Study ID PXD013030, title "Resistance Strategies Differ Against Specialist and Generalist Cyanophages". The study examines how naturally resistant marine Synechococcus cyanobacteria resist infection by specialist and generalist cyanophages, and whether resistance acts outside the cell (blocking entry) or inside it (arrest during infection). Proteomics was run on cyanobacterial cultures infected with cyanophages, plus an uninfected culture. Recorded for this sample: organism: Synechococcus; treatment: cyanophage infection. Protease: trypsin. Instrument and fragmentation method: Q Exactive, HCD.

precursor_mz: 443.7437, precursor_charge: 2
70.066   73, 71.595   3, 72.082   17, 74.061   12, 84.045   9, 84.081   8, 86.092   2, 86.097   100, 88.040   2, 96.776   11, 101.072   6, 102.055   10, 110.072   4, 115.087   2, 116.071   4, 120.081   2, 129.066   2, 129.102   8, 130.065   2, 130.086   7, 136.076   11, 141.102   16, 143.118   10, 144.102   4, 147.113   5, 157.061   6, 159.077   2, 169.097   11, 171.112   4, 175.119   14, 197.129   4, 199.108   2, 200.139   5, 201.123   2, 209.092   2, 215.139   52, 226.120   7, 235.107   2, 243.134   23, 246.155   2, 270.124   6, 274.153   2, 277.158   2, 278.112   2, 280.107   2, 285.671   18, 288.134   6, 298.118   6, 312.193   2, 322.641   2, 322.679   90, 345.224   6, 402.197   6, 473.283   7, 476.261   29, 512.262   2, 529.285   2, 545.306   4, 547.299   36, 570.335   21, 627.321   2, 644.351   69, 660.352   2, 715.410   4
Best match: IEPAGFRP, highly likely
Modified residues: none | Formula: C41H63N11O11 | Precursor error: +2.2 ppm | Cleavages seen: 4 of 7 | Observed mass: 885.473 Da | Cleavage: one end was not made by the enzyme | Residues whose order the peaks leave open: I1-E2, G5-R7
Ion assignments: 116.07 -> y1 +P, 476.26 -> y4 +GFR, 547.30 -> y5 +A, 274.15 -> y5++, 644.35 -> y6 +P, 322.68 -> y6++, 243.13 -> b2 +IE, 627.32 -> y6-NH3, 215.14 -> a2, 312.19 -> a3, 101.07 -> internal AG-CO, 129.07 -> internal AG, 141.10 -> internal PA-CO, 169.10 -> internal PA, 226.12 -> internal PAG, 529.29 -> internal PAGFR, 70.07 -> imm(P), 84.05 -> imm(E-H2O), 86.10 -> imm(L/I), 102.06 -> imm(E), 120.08 -> imm(F)